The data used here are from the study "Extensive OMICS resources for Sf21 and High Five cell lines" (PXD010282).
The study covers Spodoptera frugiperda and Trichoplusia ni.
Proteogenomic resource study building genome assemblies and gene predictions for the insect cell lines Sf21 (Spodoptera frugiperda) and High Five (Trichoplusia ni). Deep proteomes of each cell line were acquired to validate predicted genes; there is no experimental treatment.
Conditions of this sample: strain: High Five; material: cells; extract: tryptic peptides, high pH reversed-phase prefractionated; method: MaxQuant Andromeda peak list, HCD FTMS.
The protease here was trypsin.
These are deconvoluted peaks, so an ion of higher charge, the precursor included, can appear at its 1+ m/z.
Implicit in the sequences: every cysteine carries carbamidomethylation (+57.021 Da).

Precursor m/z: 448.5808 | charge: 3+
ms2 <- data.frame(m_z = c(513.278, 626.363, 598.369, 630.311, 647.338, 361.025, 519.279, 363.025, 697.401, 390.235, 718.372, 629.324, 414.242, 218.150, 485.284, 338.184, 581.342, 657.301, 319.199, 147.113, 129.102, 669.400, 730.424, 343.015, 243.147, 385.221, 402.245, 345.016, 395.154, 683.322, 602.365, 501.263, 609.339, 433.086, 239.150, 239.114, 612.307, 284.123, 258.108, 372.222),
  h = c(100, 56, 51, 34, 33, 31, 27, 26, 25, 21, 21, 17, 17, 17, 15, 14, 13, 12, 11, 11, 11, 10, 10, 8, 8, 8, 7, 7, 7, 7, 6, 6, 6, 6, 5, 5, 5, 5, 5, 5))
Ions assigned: b4 (513.28), b5 (626.36), a5 (598.37), y6-NH3 (630.31), y6 (647.34), y5 (519.28), b6 (697.40), y4 (390.24), y7 (718.37), y6-H2O (629.32), y2 (218.15), a4 (485.28), y3 (319.20), y1 (147.11), y1-H2O (129.10), b3 (385.22), y5-H2O (501.26), b5-NH3 (609.34), b2-NH3 (239.15), int(EQ) (258.11), y4-H2O (372.22)
First choice: VREQLAQEATAK
P(correct): 0.99
Modified residues: none
Formula: C56H98N18O20
Precursor error: +0.1 ppm
Explained intensity: 70%
From protein: Spectrin beta chain, non-erythrocytic 1 isoform X1 (LOC113507246, A0A7E5WZP3)
Species: Trichoplusia ni
Measured neutral mass: 1342.721 Da
Order taken from the database: V1-E3